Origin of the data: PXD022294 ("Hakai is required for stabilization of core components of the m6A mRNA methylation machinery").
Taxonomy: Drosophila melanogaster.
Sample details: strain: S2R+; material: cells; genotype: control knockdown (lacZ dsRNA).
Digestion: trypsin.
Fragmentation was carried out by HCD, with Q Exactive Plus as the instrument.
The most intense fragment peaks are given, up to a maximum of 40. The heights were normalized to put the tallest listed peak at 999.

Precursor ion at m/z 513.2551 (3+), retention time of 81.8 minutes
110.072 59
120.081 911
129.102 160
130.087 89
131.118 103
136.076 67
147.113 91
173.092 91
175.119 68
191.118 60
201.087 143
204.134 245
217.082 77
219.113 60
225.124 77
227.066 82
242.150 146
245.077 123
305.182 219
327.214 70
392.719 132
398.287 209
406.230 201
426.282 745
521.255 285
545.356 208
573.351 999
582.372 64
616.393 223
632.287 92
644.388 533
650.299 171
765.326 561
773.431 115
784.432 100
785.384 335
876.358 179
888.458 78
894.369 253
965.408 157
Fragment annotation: {"y1+": 147.113, "y2+": 204.134, "y3+": 305.182, "y4+": 406.230, "y5+": 521.255, "y6+": 650.299, "y7+": 765.326, "y8+": 894.369, "y9+": 965.408, "b3+": 327.214, "b4+": 426.282, "b5+": 573.351, "b6+": 644.388, "b7+": 773.431, "b8+": 888.458, "y1-H2O+": 129.102, "y1-NH3+": 130.087, "y6-H2O+": 632.287, "y8-H2O+": 876.358, "a4+": 398.287, "a5+": 545.356, "a6+": 616.393, "int AE-CO": 173.092, "int FA-CO": 191.118, "int AE": 201.087, "int DT": 217.082, "int FA": 219.113, "int ED-H2O": 227.066, "int ED": 245.077, "imm(F)": 120.081}
ID: RIGVFAEDEDTTGK
Match probability: 99%
Calculated mass: 1536.7420 Da
Explained intensity: 87%
Measured neutral mass: 1536.743 Da